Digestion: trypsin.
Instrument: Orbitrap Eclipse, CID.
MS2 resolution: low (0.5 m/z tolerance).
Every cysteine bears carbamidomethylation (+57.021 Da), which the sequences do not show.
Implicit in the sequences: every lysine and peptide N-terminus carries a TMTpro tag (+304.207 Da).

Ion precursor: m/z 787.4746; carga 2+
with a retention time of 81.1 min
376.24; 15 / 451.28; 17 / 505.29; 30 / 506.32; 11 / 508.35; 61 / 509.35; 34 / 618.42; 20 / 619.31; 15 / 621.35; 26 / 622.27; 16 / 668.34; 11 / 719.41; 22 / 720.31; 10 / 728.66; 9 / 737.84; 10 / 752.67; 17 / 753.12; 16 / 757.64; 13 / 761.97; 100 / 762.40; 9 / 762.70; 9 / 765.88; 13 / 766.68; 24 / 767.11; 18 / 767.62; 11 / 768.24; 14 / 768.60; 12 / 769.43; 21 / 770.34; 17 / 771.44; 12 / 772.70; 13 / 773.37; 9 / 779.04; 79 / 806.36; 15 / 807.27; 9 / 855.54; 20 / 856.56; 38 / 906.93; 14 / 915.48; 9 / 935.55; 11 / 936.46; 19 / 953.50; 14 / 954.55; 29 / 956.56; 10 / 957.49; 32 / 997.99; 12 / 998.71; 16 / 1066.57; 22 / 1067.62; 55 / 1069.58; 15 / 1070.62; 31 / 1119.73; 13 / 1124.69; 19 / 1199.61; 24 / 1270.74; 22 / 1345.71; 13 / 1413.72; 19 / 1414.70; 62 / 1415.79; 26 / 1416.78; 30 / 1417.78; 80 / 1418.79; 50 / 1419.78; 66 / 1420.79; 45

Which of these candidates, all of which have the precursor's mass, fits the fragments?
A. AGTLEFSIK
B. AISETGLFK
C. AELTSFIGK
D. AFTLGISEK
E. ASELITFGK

C, i.e. AELTSFIGK.

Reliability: 0.99
Interpreted peaks: y2 (508.35); b2 (505.29); y3 (621.35); b7 (1066.57); b4 (719.41); y5 (855.54); b3 (618.42); y1 (451.28); b1 (376.24); b5 (806.36); y7 (1069.58); b6 (953.50); y4 (768.60); b6-H2O (935.55); b2 iso1 (506.32); y6 (956.56); b4 iso1 (720.31); b5 iso1 (807.27)